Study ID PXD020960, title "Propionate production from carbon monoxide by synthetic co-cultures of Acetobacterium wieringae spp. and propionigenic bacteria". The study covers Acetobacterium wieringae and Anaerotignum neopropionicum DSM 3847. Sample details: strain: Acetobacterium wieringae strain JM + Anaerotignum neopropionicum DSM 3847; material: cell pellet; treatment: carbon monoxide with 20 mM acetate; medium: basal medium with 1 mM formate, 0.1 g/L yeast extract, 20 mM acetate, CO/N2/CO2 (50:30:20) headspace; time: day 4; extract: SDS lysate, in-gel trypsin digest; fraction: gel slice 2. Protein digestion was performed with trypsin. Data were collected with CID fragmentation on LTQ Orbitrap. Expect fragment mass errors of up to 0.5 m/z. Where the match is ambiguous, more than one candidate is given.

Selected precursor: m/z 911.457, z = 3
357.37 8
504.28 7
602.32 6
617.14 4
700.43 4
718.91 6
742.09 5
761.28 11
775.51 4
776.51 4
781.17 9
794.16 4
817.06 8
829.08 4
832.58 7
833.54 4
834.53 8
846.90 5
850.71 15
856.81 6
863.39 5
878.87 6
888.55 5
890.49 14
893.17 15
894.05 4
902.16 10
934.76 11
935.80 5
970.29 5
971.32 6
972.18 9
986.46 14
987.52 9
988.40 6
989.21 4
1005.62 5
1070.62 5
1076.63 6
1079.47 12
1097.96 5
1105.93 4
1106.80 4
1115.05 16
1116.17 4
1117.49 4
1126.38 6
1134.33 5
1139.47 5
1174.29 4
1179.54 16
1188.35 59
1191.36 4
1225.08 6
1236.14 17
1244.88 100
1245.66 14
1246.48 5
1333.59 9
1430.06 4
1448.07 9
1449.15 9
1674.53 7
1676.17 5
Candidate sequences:
1. KADESAPVSSEGAAVADASDISVAFIPK [highly likely, 90%]
Theoretical neutral mass: 2731.3552 Da
Cleavages seen: 9 of 27
Species: Anaerotignum neopropionicum
Marked peaks:
357.37 8 ?
504.28 7 y4
602.32 6 b6
617.14 4 ?
700.43 4 b15++
718.91 6 ?
742.09 5 ?
761.28 11 y7
775.51 4 ?
776.51 4 ?
781.17 9 b8-NH3
794.16 4 ?
817.06 8 ?
829.08 4 b18++
832.58 7 ?
833.54 4 ?
834.53 8 ?
846.90 5 ?
850.71 15 ?
856.81 6 ?
863.39 5 b19-H2O++
878.87 6 ?
888.55 5 ?
890.49 14 ?
893.17 15 ?
894.05 4 ?
902.16 10 ?
934.76 11 ?
935.80 5 ?
970.29 5 ?
971.32 6 ?
972.18 9 b10
986.46 14 b21++
987.52 9 ?
988.40 6 ?
989.21 4 ?
1005.62 5 ?
1070.62 5 ?
1076.63 6 y10
1079.47 12 b23++
1097.96 5 ?
1105.93 4 ?
1106.80 4 ?
1115.05 16 b24++
1116.17 4 ?
1117.49 4 ?
1126.38 6 ?
1134.33 5 ?
1139.47 5 ?
1174.29 4 ?
1179.54 16 b25-H2O++
1188.35 59 b25++
1191.36 4 ?
1225.08 6 ?
1236.14 17 b26-H2O++
1244.88 100 b26++
1245.66 14 ?
1246.48 5 ?
1333.59 9 y13
1430.06 4 ?
1448.07 9 ?
1449.15 9 ?
1674.53 7 ?
1676.17 5 ?